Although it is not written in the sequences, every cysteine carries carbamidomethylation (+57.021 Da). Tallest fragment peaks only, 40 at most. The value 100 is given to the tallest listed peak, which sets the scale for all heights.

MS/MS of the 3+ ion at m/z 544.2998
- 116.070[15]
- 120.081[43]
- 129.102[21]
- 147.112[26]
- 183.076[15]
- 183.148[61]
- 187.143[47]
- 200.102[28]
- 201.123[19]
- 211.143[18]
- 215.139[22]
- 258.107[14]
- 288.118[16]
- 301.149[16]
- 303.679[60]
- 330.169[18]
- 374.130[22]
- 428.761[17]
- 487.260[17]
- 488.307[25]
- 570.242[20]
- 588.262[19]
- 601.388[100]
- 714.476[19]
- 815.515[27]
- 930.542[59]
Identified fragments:
* 147.11 = y1 +K
* 488.31 = y4 +EVI
* 601.39 = y5 +L
* 714.48 = y6 +L
* 815.52 = y7 +T
* 930.54 = y8 +D
* 200.10 = b2 +AQ
* 301.15 = b3 +T
* 588.26 = b6 +GET
* 129.10 = y1-H2O
* 183.08 = b2-NH3
* 570.24 = b6-H2O
* 187.14 = int(TL-CO)
* 215.14 = int(TL)
* 288.12 = int(TGE)
Likeliest peptide: AQTGETLDTLLEVIK
How sure: 99%
PTMs: none
Calculated mass: 1629.8825 Da
Precursor error: -3.0 ppm

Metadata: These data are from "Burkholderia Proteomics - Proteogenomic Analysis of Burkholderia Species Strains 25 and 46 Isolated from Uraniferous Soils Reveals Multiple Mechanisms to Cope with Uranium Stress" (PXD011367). Material from Burkholderia sp. H5.7(2011) was analysed. Conditions of this sample: strain: SRS-46; genome: SAMN08567954; material: cells; treatment: uranyl nitrate; dose: 1000 µM uranium; time: 1 day; medium: 4 M medium with 0.04% yeast extract. Cleavage enzyme: trypsin. Acquisition was done on Q Exactive.